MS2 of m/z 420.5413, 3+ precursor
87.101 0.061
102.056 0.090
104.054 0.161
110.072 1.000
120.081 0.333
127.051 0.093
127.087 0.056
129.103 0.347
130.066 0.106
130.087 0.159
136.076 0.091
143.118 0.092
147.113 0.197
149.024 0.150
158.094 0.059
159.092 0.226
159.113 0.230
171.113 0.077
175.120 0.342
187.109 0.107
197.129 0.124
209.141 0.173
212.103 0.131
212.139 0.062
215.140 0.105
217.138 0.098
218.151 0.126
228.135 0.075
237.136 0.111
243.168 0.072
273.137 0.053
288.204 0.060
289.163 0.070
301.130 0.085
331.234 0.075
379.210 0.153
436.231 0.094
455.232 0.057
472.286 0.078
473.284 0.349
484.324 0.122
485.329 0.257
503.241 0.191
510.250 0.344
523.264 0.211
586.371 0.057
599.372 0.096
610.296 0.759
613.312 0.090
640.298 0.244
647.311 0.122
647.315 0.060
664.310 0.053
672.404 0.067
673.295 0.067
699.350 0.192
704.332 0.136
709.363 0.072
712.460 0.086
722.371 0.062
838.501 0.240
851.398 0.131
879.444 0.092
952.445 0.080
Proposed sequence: HVATFGHMFGR, firm
Modified residues: none | Theoretical neutral mass: 1258.6029 Da | Precursor error: -0.7 ppm | Bond coverage: 8 of 10 | Precursor neutral mass: 1258.602 Da
Assigned peaks: 175.120 y1 +R; 379.210 y3 +FG; 510.250 y4 +M; 647.311 y5 +H; 704.332 y6 +G; 851.398 y7 +F; 952.445 y8 +T; 237.136 b2 +HV; 613.312 b6; 158.094 y1-NH3; 503.241 y9-H2O²⁺; 209.141 a2; 104.054 M immonium; 110.072 H immonium; 120.081 F immonium

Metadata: The sample was sourced from Enterobacter cloacae. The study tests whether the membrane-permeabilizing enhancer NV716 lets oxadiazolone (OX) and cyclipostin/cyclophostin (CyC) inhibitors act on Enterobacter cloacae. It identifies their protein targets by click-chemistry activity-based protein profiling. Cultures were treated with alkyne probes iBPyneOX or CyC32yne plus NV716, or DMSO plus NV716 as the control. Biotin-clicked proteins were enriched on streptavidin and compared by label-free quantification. Sample conditions: strain: ATCC 23355; material: cell lysate; extract: streptavidin enrichment of click-labelled proteins. Digest: trypsin. Spectra from Q Exactive Plus. Peaks come from MaxQuant's processed lists, in which most multiply charged fragments are given as 1+.